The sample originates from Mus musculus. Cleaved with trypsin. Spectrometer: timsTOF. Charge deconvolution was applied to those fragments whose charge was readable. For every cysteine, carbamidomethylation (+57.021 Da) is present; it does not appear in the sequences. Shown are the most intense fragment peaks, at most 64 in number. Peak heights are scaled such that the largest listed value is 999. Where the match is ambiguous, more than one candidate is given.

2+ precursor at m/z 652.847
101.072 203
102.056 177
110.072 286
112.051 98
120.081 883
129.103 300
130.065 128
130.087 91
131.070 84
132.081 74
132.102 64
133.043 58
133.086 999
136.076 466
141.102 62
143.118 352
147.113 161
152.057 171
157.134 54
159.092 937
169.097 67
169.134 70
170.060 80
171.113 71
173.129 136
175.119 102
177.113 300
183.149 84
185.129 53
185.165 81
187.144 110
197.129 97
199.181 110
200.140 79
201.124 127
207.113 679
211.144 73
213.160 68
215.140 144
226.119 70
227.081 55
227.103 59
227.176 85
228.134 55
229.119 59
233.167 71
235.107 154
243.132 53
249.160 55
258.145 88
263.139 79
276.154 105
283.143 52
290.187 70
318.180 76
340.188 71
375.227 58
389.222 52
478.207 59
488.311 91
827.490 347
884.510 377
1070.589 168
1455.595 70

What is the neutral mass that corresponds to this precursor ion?
Take the m/z, subtract 1.00728, multiply what remains by 2, and you get 1303.679 Da.

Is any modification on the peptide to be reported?
Nope.

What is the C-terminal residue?
K (lysine).

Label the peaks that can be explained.
immonium E 102.056; immonium F 120.081; y1-H2O 129.103; y1-NH3 130.087; y1 147.113; immonium W 159.092; a2 207.113; b2 235.107; y2-H2O 258.145; y2 276.154; int(PLE) 340.188; y3 375.227; b4 478.207; y4 488.311; y7 827.490; y8 884.510; y9 1070.589

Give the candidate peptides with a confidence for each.
SFWGPLELVEK
Conf.: firm, 99%